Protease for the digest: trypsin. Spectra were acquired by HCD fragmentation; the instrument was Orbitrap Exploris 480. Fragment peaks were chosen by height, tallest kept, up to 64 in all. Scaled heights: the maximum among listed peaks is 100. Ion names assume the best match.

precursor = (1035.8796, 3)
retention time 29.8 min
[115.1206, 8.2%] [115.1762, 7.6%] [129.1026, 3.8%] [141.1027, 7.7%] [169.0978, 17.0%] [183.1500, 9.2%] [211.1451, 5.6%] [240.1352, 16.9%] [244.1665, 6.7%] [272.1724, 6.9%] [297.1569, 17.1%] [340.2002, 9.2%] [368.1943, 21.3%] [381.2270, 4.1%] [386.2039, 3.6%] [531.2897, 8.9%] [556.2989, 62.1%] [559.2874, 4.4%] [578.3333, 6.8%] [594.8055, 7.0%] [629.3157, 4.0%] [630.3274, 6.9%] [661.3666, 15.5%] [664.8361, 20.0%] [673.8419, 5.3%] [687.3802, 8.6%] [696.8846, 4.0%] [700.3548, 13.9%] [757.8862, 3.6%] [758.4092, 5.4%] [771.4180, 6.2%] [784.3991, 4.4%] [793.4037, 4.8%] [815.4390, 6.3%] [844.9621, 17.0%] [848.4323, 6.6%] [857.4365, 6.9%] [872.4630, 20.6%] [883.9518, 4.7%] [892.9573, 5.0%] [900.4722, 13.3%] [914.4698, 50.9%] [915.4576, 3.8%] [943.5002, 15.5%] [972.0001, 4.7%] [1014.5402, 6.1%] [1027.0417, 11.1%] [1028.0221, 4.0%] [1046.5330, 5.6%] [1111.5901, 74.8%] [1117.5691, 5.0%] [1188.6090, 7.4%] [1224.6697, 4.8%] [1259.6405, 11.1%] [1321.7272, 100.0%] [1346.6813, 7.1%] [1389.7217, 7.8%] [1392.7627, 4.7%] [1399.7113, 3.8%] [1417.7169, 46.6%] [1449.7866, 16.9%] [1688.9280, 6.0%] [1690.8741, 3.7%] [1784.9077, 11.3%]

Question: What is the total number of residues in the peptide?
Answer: Residues: 35.

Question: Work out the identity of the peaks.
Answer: {"272.17": "y2 +PR", "531.29": "y5 +SAT", "687.38": "y7 +GV", "758.41": "y8 +A", "815.44": "y9 +G", "872.46": "y10 +G", "943.50": "y11 +A", "1014.54": "y12 +A", "1111.59": "y13 +P", "556.30": "y13++", "1224.67": "y14 +L", "1321.73": "y15 +P", "661.37": "y15++", "1392.76": "y16 +A", "696.88": "y16++", "1449.79": "y17 +G", "1688.93": "y20 +PAA", "844.96": "y20++", "1046.53": "b10", "1117.57": "b11 +A", "559.29": "b11++", "1188.61": "b12 +A", "594.81": "b12++", "1259.64": "b13 +A", "630.33": "b13++", "1346.68": "b14 +S", "673.84": "b14++", "1417.72": "b15 +A", "757.89": "b16++ +P", "793.40": "b17++ +A", "857.44": "b19++ +AG", "1784.91": "b20 +A", "892.96": "b20++", "900.47": "b9-NH3", "664.84": "b14-H2O++", "1399.71": "b15-H2O", "700.35": "b15-H2O++", "784.40": "b17-H2O++", "848.43": "b19-H2O++", "883.95": "b20-H2O++", "1389.72": "a15", "141.10": "int AP-CO", "169.10": "int AP", "183.15": "int PL-CO", "211.15": "int PL", "240.14": "int APA", "297.16": "int PAAG", "368.19": "int PAAGA"}

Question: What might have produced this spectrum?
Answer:
1) LAGDLGSRFEAAASAPAAGAPLPAAGGAGVSATPR | 99%

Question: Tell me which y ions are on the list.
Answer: y2, y5, y7, y8, y9, y10, y11, y12, y13, y14, y15, y16, y17 and y20.

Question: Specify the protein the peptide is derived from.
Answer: Uncharacterized protein (DVU_1005, Q72DC4, Nitratidesulfovibrio vulgaris), residues 371 to 405.

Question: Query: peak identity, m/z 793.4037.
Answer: At m/z 793.4037 the ion is b17++, which denotes the first 17 residues (LAGDLGSRFEAAASAPA), charge 2+.